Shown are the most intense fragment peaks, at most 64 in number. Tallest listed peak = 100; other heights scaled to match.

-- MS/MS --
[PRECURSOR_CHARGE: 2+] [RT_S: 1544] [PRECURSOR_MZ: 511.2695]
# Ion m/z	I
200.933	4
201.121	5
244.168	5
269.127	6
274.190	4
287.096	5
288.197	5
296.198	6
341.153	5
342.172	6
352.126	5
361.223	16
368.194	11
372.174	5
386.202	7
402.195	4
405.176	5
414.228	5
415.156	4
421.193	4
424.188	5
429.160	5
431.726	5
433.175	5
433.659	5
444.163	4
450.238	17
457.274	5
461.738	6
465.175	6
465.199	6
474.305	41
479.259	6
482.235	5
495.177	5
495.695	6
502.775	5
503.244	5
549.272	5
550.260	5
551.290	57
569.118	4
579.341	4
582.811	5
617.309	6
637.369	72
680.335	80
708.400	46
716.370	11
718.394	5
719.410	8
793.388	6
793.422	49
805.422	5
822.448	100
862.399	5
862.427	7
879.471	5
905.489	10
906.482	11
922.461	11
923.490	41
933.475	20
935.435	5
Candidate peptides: {"VELEGGVYR": "95%"}
Calculated mass: 1020.5240 Da
Precursor error: +0.4 ppm
Matched intensity: 25%
Bond coverage: 4 of 8
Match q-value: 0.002
Taxon: Caulobacter vibrioides
Measured neutral mass: 1020.524 Da
Stretches of unproven order: G5-R9
Labelled peaks:
| m/z | ion |
|---|---|
| 551.290 | y5 |
| 680.335 | y6 |
| 793.422 | y7 |
| 922.461 | y8 |
| 461.738 | y8^2+ |
| 201.121 | a2 |
| 372.174 | internal ELE |
Looks chimeric with: VTNAYISVR (2+), giving b4 386.202, y4 474.305, y5 637.369, y6 708.400, y7 822.448, y8 923.490

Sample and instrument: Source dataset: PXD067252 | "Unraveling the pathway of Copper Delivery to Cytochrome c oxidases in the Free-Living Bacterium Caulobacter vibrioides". Species of origin: Caulobacter vibrioides NA1000. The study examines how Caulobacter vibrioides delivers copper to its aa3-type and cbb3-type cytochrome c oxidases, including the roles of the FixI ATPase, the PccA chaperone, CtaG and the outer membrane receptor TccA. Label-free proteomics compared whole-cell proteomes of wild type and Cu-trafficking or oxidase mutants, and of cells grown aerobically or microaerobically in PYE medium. Sample conditions: strain: NA1000; material: whole cells. Enzymatic digestion was performed using trypsin. MS used: timsTOF Pro.